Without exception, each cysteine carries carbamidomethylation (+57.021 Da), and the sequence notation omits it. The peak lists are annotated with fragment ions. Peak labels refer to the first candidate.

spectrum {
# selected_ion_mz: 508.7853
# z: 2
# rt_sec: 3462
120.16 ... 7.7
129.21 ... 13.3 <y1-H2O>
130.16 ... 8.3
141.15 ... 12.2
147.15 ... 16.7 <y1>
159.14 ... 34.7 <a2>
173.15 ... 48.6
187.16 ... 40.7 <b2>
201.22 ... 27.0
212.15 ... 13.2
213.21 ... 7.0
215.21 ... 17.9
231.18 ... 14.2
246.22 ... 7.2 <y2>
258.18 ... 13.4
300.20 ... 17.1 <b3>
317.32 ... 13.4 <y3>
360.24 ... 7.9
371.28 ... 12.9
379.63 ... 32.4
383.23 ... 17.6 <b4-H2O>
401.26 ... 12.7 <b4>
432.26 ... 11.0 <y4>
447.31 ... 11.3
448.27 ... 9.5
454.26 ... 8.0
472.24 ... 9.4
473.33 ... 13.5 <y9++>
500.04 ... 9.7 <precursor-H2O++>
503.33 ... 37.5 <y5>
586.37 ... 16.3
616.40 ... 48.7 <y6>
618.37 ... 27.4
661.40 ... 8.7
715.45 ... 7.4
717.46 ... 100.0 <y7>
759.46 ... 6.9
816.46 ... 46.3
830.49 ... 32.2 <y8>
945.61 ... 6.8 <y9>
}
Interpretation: ADITIADAVK (very strong)
Modified residues: none
Calculated monoisotopic mass: 1015.5550 Da
Share of listed intensity explained: 54%
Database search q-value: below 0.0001
Residues whose order the peaks leave open: none

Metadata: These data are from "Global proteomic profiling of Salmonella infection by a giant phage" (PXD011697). This one is from Salmonella phage SPN3US. Sample conditions: material: cells; medium: M9CA medium with glucose. The digest was prepared with trypsin. Mass spectrometer used: Orbitrap Fusion Lumos. Fragments were measured at unit resolution, so match them within 0.5 m/z.